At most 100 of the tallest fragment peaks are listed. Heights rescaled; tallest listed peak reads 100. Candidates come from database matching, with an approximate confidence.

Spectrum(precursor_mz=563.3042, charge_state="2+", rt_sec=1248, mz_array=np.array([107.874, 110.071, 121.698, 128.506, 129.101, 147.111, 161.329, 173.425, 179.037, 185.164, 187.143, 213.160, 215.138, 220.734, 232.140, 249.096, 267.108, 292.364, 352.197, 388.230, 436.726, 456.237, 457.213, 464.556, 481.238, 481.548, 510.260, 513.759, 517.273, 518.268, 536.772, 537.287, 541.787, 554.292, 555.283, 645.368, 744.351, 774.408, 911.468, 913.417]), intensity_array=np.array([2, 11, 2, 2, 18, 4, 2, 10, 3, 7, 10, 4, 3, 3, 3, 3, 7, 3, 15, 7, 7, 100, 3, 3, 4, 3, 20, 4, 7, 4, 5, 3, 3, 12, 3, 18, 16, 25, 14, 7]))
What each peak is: 232.140 (y2 +GR) | 388.230 (y4 +GV) | 517.273 (y5 +E) | 645.368 (y6 +K) | 774.408 (y7 +E) | 911.468 (y8 +H) | 456.237 (y8(2+)) | 215.138 (b2 +TL) | 352.197 (b3 +H) | 481.238 (b4 +E) | 187.143 (a2) | 554.292 (parent-H2O(2+)) | 249.096 (int HE-H2O) | 267.108 (int HE) | 110.071 (immonium H)
Interpretation: TLHEKEGVGR
Estimated confidence: 99%
Calculated monoisotopic mass: 1124.5938 Da
Error: +0.0 ppm
Explained intensity: 63%
Cleavages seen: 6 of 9
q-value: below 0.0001
Protein match: ABC transporter, solute-binding protein (CLOSTASPAR_01591, C0CX70)
Location: 149-158
Organism: [Clostridium] asparagiforme
Neutral mass: 1124.594 Da
Order not shown by the fragments: T1-L2, G7-V8, G9-R10

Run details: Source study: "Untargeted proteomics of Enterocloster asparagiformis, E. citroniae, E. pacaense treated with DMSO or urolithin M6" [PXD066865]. Conditions of this sample: material: cell lysate; treatment: vehicle (DMSO); time: 4 h. The proteins had been digested by trypsin. Spectrometer: Orbitrap Fusion.